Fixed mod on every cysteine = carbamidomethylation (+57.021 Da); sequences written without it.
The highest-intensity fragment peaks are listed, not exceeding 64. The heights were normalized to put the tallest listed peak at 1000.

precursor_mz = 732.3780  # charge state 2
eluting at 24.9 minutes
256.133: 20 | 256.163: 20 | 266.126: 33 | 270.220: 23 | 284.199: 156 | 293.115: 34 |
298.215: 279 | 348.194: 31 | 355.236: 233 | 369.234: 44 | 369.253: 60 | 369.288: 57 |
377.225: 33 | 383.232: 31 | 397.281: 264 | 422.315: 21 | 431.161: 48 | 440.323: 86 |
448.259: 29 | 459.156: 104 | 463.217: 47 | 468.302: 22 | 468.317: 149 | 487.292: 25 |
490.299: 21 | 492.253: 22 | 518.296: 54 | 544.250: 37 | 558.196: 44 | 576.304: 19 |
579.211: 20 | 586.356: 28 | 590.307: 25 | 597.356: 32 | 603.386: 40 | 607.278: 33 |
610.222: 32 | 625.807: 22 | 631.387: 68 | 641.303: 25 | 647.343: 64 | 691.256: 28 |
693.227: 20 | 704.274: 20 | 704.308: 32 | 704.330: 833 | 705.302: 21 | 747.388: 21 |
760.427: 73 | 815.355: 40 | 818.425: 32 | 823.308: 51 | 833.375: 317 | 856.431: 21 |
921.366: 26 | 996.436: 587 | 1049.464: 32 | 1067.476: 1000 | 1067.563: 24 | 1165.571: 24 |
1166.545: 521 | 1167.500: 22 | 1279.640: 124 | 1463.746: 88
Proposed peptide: IAIVAYEPDDMVK
Conf.: secure
PTMs: none
Precursor mass error: +2.5 ppm
Matched intensity: 82%
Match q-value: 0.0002
Order not fixed by the main ion series: I1-A2, M11-K13
Fragment annotation: 270.220 -> a3, 284.199 -> int. AIV, 293.115 -> int. YE, 298.215 -> b3, 355.236 -> int. AIVA, 369.288 -> a4, 377.225 -> y3, 397.281 -> b4, 440.323 -> a5, 459.156 -> int. PDDM, 463.217 -> int. VAYE, 468.317 -> b5, 492.253 -> y4, 603.386 -> a6, 607.278 -> y5, 631.387 -> b6, 704.330 -> y6, 760.427 -> b7, 815.355 -> y7-H2O, 833.375 -> y7, 996.436 -> y8, 1049.464 -> y9-H2O, 1067.476 -> y9, 1166.545 -> y10, 1279.640 -> y11, 1463.746 -> p

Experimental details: Protease for the digest: trypsin. Spectrometer: timsTOF Pro.